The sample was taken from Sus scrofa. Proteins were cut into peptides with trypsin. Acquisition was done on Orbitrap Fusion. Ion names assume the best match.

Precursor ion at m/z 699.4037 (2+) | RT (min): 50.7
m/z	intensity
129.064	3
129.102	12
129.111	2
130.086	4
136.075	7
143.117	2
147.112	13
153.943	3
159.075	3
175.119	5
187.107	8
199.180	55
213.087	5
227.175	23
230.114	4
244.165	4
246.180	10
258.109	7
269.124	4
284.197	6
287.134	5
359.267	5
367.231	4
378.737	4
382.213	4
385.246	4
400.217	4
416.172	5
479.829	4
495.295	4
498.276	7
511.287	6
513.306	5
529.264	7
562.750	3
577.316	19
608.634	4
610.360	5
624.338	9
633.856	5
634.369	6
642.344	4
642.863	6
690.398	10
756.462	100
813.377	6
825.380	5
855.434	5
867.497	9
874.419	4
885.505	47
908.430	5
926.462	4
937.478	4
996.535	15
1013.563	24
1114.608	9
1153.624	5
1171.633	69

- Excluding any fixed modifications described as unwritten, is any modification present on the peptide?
  No modifications to list.

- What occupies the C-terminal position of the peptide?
  K, lysine.

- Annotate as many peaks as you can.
  147.112 = y1; 246.180 = y2; 359.267 = y3; 756.462 = y7; 378.737 = y7++; 885.505 = y8; 1013.563 = y9; 1114.608 = y10; 1171.633 = y11; 642.863 = y12++; 227.175 = b2; 284.197 = b3; 385.246 = b4; 513.306 = b5; 642.344 = b6; 129.102 = y1-H2O; 130.086 = y1-NH3; 867.497 = y8-H2O; 996.535 = y9-NH3; 498.276 = y9-H2O++; 1153.624 = y11-H2O; 577.316 = y11-H2O++; 633.856 = y12-H2O++; 367.231 = b4-H2O; 495.295 = b5-H2O; 624.338 = b6-H2O; 199.180 = a2; 690.398 = precursor-H2O++; 159.075 = internal GT; 230.114 = internal TQ; 258.109 = internal QE; 269.124 = internal GTQ-H2O; 287.134 = internal GTQ; 400.217 = internal LGTQ; 511.287 = internal PSNVI; 610.360 = internal PSNVIV

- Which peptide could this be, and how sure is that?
  ILGTQEPSNVIVK [0.99]

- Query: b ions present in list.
  b2, b3, b4, b5 and b6.

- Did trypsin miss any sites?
  No missed sites.

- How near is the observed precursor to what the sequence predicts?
  The theoretical value, m/z 699.4036, yields a relative error of +0.2 ppm.

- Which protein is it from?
  Maltase-glucoamylase (MGAM, A0A4X1V3Y2), residues 871 to 883; the same sequence is also encoded elsewhere (other genes: 7).